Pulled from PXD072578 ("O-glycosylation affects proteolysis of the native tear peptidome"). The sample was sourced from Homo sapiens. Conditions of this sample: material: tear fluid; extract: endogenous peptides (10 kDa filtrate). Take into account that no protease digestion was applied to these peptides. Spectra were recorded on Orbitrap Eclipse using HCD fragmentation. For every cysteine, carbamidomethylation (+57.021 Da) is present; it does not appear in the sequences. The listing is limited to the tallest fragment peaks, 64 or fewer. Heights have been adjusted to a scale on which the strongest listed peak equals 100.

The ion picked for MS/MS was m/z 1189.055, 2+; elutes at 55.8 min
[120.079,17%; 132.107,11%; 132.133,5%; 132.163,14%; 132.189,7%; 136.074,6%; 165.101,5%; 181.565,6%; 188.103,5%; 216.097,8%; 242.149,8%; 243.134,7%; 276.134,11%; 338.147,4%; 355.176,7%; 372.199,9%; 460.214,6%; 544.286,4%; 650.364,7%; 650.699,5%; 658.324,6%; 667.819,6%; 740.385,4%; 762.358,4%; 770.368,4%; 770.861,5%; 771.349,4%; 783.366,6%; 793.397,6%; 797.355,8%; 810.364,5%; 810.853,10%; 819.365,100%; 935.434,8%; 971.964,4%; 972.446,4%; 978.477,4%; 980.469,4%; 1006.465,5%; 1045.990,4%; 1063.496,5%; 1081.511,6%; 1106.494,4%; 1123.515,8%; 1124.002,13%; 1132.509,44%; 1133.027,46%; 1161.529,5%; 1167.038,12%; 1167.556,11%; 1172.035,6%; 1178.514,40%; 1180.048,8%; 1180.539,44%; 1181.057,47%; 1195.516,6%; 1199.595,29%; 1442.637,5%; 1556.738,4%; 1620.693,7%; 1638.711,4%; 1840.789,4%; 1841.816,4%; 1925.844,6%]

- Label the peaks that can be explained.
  {"740.385": "y6", "1199.595": "y10", "1556.738": "y14", "1081.511": "y19++", "216.097": "b2", "372.199": "b3", "544.286": "b5", "658.324": "b6", "935.434": "b8", "1006.465": "b9", "1063.496": "b10", "1178.514": "b11", "667.819": "b12++", "819.365": "b15++", "1123.515": "b20++", "242.149": "y2-H2O", "243.134": "y2-NH3", "770.368": "y14-NH3++", "355.176": "b3-NH3", "1620.693": "b15-NH3", "810.364": "b15-H2O++", "810.853": "b15-NH3++", "1840.789": "b17-NH3", "188.103": "a2", "978.477": "a9", "1180.048": "parent-H2O++", "1180.539": "parent-NH3++", "276.134": "int. FQ", "460.214": "int. DRST", "120.079": "Imm-F", "136.074": "Imm-Y"}

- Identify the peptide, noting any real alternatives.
  NTRATNYNAGDRSTDYGIFQI
Confidence: secure

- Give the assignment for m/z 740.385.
  Ion y6 is the peak at m/z 740.385: the last 6 residues (YGIFQI), charge 1+.